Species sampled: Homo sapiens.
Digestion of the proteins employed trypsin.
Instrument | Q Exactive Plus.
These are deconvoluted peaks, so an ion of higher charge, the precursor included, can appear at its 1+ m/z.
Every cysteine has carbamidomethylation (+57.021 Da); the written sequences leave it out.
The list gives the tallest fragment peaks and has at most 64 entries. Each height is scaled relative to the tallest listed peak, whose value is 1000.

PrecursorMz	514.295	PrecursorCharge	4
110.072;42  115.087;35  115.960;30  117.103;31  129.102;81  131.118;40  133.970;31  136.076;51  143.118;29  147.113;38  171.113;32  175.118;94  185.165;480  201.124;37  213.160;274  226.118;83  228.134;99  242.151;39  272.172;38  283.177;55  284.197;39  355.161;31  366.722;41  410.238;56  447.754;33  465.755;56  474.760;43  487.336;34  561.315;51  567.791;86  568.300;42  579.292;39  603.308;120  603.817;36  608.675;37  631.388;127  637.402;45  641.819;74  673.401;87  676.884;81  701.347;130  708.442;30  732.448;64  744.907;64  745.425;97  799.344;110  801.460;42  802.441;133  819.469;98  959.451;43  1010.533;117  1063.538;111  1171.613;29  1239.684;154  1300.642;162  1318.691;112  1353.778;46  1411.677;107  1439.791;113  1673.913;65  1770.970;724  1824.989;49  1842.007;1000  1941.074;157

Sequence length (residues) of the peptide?
21 residues long.

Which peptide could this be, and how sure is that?
IVAPGKGILAADESTGSIAKR, probability 99%

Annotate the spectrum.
{"1842.007": "y19", "1770.970": "y18", "185.165": "a2", "213.160": "b2", "1941.074": "y20", "802.441": "y8-17", "631.388": "y6", "603.308": "y12^2+", "1318.691": "y13", "1063.538": "y10", "819.469": "y8", "175.118": "y1", "567.791": "y11^2+", "226.118": "int. APG", "1673.913": "y17", "744.907": "y15^2+", "410.238": "y8^2+", "465.755": "y9-18^2+", "283.177": "int. PGK", "1824.989": "y19-17", "474.760": "y9^2+", "801.460": "y8-18", "366.722": "y7^2+", "284.197": "b3", "201.124": "int. SI", "487.336": "y4", "171.113": "int. VA", "143.118": "int. VA-28"}

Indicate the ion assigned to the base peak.
The annotation at m/z 1842.007 is y19, which stands for the last 19 residues (APGKGILAADESTGSIAKR), charge 1+.

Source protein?
Fructose-bisphosphate aldolase A (ALDOA, P04075), residues 23 to 43.

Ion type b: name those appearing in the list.
b2 and b3.

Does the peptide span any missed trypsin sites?
Yes, 2: after K6 and K20.